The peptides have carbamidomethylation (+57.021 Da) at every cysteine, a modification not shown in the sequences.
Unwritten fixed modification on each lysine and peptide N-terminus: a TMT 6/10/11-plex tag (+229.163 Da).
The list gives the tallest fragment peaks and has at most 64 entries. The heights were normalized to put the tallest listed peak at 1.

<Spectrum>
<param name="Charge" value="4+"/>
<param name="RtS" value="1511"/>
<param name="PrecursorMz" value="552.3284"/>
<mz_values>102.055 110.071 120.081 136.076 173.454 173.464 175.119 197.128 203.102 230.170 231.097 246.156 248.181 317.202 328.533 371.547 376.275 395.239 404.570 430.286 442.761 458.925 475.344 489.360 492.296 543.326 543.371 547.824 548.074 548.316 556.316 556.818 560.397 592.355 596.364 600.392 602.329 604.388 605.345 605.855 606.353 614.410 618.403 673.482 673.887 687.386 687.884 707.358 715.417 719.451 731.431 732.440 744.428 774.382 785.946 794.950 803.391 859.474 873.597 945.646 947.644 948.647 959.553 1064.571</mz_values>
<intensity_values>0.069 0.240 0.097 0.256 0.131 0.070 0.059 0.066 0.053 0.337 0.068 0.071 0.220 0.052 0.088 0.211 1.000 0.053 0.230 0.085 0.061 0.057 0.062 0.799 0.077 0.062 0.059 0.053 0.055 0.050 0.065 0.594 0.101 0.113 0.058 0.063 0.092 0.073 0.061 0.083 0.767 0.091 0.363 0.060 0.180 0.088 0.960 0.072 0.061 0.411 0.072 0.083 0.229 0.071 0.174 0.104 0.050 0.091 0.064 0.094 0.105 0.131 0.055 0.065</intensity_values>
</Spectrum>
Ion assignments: 376.275 y1 +K, 489.360 y2 +L, 618.403 y3 +E, 719.451 y4 +T, 442.761 b3++ +HCK, 492.296 b4++ +V, 328.533 b4+++, 556.818 b5++ +E, 371.547 b5+++, 606.353 b6++ +V, 404.570 b6+++, 687.884 b7++ +Y, 458.925 b7+++, 744.428 b8++ +L, 794.950 b9++ +T, 859.474 b10++ +E, 600.392 y3-H2O, 785.946 b9-H2O++, 547.824 precursor-H2O++++, 548.074 precursor-NH3++++, 203.102 int(TE-CO), 231.097 int(TE), 102.055 imm(E), 110.071 imm(H), 136.076 imm(Y), 230.170 tag ion
Hits: {"HCKVEVYLTELK": "99%"}
Chemical formula: C92[13C]12H171N20[15N]3O26S
Monoisotopic mass: 2205.2800 Da
Error: +2.0 ppm
Cleavages seen: 9 of 11
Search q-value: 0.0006
Protein match: Ubiquitin carboxyl-terminal hydrolase 15 (USP15, Q9Y4E8)
Protein's organism: Homo sapiens
Precursor neutral mass: 2205.284 Da

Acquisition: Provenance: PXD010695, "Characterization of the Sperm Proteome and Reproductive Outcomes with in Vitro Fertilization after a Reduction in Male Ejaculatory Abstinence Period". The sample originates from Homo sapiens. Sample details: material: sperm from semen; clinical group: normal. Proteolysis was carried out with trypsin. Fragmentation by HCD; spectra measured on Orbitrap Fusion.